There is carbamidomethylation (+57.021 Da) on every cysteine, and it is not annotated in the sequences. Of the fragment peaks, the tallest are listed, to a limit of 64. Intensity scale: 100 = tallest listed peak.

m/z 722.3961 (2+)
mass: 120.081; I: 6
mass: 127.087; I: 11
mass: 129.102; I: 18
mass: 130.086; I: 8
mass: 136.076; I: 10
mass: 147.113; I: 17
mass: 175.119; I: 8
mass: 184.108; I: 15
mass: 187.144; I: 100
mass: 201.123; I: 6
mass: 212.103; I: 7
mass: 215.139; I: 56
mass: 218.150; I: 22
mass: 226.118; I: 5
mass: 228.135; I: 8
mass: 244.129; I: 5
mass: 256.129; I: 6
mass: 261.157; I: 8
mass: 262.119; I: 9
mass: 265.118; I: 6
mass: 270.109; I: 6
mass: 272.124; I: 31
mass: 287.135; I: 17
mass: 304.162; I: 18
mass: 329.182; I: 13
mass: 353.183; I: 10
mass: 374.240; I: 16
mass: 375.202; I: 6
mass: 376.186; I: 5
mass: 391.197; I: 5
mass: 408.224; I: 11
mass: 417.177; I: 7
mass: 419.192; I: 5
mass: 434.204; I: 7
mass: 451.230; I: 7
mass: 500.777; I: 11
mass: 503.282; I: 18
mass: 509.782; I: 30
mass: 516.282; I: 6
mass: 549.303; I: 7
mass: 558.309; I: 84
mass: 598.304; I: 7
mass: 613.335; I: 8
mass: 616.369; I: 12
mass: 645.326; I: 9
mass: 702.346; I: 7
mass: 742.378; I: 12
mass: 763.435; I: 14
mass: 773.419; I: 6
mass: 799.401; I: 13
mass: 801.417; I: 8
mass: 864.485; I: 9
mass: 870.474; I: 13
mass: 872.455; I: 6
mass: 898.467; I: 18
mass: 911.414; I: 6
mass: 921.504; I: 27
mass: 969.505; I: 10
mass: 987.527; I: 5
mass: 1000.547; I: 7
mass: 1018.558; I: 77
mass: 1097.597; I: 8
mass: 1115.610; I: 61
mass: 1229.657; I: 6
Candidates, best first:
1) TLNPPGTFLEGVAK (0.99)
Elemental formula: C66H106N16O20; Error: +0.5 ppm; Explained intensity: 71%; Protein: NADH dehydrogenase [ubiquinone] 1 alpha subcomplex subunit 11 (NDUFA11, Q86Y39); Location: 42-55; Neutral mass: 1442.778 Da; Stretches of unproven order: T1-L2, G11-V12
Annotation: 120.081 (immonium F), 129.102 (y1-H2O), 130.086 (y1-NH3), 147.113 (y1), 184.108 (internal-NP-CO), 187.144 (a2), 201.123 (y2-NH3), 212.103 (internal-NP), 215.139 (b2), 218.150 (y2), 228.135 (internal-LN), 256.129 (internal-PGT), 329.182 (b3), 353.183 (internal-PPGT), 374.240 (y4), 408.224 (b4-H2O), 500.777 (y10-H2O²⁺), 503.282 (y5), 509.782 (y10²⁺), 516.282 (internal-PGTFL), 549.303 (y11-H2O²⁺), 558.309 (y11²⁺), 613.335 (internal-PPGTFL), 616.369 (y6), 645.326 (internal-PGTFLE), 763.435 (y7), 864.485 (y8), 921.504 (y9), 1000.547 (y10-H2O), 1018.558 (y10), 1097.597 (y11-H2O), 1115.610 (y11), 1229.657 (y12)

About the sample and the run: Sample from Homo sapiens. Experimental condition: clinical group: histologically normal; time: adult; material: monocytes; extract: basic reversed-phase peptide fractionation; method: basic reversed-phase fractionation, LTQ Orbitrap Elite; fraction: 23. The technique used to fragment the peptides was HCD.